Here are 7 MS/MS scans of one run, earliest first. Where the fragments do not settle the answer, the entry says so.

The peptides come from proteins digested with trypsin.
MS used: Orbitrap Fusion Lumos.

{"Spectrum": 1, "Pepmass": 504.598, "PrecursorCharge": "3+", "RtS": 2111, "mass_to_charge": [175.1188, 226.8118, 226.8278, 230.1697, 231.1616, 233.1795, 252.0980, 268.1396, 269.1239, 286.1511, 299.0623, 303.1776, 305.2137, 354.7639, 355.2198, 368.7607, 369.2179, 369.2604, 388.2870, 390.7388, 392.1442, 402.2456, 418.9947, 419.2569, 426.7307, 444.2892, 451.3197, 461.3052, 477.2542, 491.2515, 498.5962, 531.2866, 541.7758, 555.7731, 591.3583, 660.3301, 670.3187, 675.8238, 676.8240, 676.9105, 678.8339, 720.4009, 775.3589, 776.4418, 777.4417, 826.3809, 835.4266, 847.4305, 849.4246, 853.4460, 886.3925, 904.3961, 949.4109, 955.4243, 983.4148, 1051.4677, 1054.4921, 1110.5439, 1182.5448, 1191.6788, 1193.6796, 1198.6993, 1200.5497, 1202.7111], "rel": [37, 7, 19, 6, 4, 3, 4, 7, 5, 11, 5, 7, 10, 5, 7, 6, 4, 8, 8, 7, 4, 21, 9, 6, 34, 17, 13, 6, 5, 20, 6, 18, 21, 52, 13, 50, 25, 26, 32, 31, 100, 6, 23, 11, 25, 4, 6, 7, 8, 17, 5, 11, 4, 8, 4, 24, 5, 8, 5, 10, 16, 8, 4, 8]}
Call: (tmtpro)-RFQ(deam)DEEVQR - 0.99
Measured neutral mass: 1510.772 Da
Order not fixed by the main ion series: none
Explained peaks:
555.7731 b6++
660.3301 y5
175.1188 y1
426.7307 b4++
1051.4677 y8
775.3589 y6
402.2456 y3
491.2515 b5++
531.2866 y4
591.3583 b2-NH3
904.3961 y7
286.1511 y2-NH3
305.2137 whole tag
1110.5439 b6
303.1776 y2
835.4266 b4-NH3
498.5962 p-H2O+++
720.4009 b3-NH3
886.3925 y7-H2O
392.1442 internal-FQ(deam)D
231.1616 b1++
369.2179 b3++

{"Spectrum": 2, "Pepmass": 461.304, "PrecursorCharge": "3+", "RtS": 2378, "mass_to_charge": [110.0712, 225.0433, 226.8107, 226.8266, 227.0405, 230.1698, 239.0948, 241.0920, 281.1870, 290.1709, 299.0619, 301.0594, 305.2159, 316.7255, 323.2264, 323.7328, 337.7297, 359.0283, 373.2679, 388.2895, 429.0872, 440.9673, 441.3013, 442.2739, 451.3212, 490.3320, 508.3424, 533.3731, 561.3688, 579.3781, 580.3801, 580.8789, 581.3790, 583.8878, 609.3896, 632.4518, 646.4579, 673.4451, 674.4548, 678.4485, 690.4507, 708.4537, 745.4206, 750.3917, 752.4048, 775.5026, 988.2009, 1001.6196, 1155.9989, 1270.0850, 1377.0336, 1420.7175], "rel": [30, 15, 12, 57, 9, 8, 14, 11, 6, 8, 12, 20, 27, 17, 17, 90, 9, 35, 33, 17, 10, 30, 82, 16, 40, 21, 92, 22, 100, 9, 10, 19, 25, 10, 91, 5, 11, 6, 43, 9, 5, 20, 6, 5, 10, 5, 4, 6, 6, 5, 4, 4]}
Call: K(tmtpro)GAIVTGK(tmtpro) - 0.80; (tmtpro)-KGAIVTGK(tmtpro) - 0.10
Same sequence; the site is what is uncertain.
Measured neutral mass: 1380.890 Da
Explained peaks for the leading candidate:
561.3688 b3
508.3424 y2
609.3896 y3
674.4548 b4
451.3212 y1
305.2159 whole tag
533.3731 a3
490.3320 b2
708.4537 y4
646.4579 a4
337.7297 b4++
281.1870 b3++
690.4507 y4-H2O

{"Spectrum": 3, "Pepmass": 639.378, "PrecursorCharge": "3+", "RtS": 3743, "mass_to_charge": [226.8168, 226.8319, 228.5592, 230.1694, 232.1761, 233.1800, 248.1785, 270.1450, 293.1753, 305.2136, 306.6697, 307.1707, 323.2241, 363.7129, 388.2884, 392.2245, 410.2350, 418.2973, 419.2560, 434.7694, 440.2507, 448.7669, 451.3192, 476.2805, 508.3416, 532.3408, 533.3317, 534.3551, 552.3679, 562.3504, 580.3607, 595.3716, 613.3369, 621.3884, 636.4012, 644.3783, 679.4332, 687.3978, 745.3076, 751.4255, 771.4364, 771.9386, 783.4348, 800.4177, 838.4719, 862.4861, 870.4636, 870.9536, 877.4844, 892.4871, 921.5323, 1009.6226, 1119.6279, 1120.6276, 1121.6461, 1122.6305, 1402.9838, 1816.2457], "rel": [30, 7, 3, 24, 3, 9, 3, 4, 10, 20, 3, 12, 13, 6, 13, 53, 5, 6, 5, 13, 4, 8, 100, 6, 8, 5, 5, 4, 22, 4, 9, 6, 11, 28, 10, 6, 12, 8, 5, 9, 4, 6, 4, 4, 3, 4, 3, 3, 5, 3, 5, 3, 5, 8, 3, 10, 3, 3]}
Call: (tmtpro)-GNHLGIVGLN(deam)GAGK(tmtpro) - 0.90
Measured neutral mass: 1915.112 Da
Order not fixed by the main ion series: G1-N2, G8-L9, G11-A12
Explained peaks:
451.3192 y1
392.2245 b5++
305.2136 whole tag
307.1707 b3++
613.3369 b3
636.4012 y4
751.4255 y5
448.7669 b6++
508.3416 y2
476.2805 b2
363.7129 b4++
921.5323 y7
783.4348 b5
440.2507 b6-NH3++
562.3504 y3-NH3

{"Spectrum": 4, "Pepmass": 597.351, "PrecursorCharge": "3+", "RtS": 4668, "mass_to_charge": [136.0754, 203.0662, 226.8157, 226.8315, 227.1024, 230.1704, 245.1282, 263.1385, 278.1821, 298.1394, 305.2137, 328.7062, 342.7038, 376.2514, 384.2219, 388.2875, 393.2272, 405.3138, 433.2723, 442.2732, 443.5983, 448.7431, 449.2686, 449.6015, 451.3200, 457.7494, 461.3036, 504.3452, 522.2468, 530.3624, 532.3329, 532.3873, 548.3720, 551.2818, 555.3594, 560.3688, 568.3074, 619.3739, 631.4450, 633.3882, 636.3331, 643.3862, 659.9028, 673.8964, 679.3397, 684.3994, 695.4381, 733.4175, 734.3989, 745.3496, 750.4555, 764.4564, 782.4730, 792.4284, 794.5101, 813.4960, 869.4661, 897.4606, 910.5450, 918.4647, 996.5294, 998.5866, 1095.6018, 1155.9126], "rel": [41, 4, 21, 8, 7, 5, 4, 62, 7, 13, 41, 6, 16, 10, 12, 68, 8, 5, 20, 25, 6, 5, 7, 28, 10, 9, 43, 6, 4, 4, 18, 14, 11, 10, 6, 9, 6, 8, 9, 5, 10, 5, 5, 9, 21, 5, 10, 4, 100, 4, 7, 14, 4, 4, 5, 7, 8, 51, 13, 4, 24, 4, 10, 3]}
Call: (tmtpro)-AGVSDYVVK(tmtpro)PF - 0.99
Measured neutral mass: 1789.031 Da
Specificity: one end was not made by the enzyme
Order not fixed by the main ion series: P10-F11
Explained peaks:
734.3989 b5
263.1385 y2
897.4606 b6
136.0754 Imm-Y
305.2137 whole tag
996.5294 b7
433.2723 b2
532.3329 b3
764.4564 b9++
1095.6018 b8
376.2514 b1
695.4381 y3
631.4450 internal-VVK(tmtpro)
619.3739 b4
869.4661 a6
504.3452 a3
794.5101 y4
203.0662 internal-SD
530.3624 internal-K(tmtpro)P
245.1282 y2-H2O

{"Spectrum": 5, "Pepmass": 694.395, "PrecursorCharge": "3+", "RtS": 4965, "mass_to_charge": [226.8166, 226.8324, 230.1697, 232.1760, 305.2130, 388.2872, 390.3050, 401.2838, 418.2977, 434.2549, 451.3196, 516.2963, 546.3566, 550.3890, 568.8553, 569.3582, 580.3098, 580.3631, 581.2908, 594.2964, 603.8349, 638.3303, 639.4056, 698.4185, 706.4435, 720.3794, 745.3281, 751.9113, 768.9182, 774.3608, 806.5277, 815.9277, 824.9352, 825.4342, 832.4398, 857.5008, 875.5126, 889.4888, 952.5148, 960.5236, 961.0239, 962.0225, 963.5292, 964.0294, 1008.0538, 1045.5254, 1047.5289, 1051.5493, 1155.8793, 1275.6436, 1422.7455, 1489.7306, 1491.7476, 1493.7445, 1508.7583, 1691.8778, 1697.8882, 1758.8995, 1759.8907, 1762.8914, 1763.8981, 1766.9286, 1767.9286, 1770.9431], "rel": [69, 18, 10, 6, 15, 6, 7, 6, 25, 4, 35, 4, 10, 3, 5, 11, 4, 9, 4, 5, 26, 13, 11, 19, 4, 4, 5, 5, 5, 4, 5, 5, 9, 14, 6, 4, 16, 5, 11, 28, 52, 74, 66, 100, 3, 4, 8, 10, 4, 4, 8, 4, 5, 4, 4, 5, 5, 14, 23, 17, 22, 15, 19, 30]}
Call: no confident match
Measured neutral mass: 2080.163 Da

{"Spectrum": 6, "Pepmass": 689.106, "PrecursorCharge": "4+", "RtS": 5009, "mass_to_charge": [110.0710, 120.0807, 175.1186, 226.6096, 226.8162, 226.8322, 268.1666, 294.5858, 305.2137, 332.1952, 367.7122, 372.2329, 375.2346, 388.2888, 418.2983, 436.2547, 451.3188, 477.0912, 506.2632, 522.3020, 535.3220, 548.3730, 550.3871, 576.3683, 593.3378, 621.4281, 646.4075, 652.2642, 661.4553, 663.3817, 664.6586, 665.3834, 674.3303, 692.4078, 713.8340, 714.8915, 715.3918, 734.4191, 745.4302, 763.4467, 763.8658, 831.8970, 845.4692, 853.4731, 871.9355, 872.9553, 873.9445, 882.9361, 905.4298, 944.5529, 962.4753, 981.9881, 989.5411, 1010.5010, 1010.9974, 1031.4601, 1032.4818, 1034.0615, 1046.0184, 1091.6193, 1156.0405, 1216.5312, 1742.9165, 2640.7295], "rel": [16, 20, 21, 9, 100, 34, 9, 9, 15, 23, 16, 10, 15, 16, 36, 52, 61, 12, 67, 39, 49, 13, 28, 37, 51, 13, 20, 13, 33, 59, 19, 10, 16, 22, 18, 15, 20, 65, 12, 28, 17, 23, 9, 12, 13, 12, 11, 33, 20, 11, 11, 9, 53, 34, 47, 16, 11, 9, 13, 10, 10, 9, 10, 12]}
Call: (tmtpro)-MVQAPIFHVNADDPEAVAFVTR with a sodium ion in place of a proton (+21.982 Da); the site is not settled - 0.90
Measured neutral mass: 2752.395 Da
Explained peaks:
506.2632 y9++
734.4191 b4
663.3817 b3
436.2547 b1
593.3378 y5
535.3220 b2
1010.9974 y18++ 13C
522.3020 y4
1010.5010 y18++
763.4467 y7
831.8970 y15++
692.4078 y6
175.1186 y1
120.0807 Imm-F
905.4298 y16++
713.8340 y13++
110.0710 Imm-H
375.2346 y3
305.2137 whole tag
871.9355 b13++
1046.0184 y19++
745.4302 y7-H2O
944.5529 b6
1091.6193 b7

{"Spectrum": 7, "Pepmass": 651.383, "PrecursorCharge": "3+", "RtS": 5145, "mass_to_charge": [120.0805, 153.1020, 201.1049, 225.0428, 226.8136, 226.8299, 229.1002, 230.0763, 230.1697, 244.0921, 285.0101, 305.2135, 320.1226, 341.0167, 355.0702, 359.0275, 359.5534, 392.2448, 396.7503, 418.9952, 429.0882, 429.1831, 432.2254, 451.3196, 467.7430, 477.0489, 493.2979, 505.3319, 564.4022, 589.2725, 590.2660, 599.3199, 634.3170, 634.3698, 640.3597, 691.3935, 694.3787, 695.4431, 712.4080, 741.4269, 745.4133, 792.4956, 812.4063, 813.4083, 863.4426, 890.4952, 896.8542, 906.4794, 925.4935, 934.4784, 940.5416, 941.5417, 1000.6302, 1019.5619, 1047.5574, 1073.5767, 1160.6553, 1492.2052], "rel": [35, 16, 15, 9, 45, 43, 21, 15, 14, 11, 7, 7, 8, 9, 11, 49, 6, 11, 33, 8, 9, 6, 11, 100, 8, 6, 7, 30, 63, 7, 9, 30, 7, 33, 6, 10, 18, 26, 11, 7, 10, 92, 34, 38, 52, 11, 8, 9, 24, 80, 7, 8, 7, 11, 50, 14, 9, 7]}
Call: (tmtpro)-SLEGGDALIPMLK(tmtpro) - 0.99
Measured neutral mass: 1951.127 Da
Specificity: one end was not made by the enzyme
Order not fixed by the main ion series: G5-D6
Explained peaks:
451.3196 y1
792.4956 y4
934.4784 b7
564.4022 y2
863.4426 b6
1047.5574 b8
396.7503 y4++
634.3698 b3
505.3319 b2
695.4431 y3
229.1002 internal-PM
230.0763 internal-GGD
201.1049 internal-PM-CO
244.0921 internal-EGG
392.2448 b1
1019.5619 a8
691.3935 b4
1160.6553 b9
906.4794 a7
305.2135 whole tag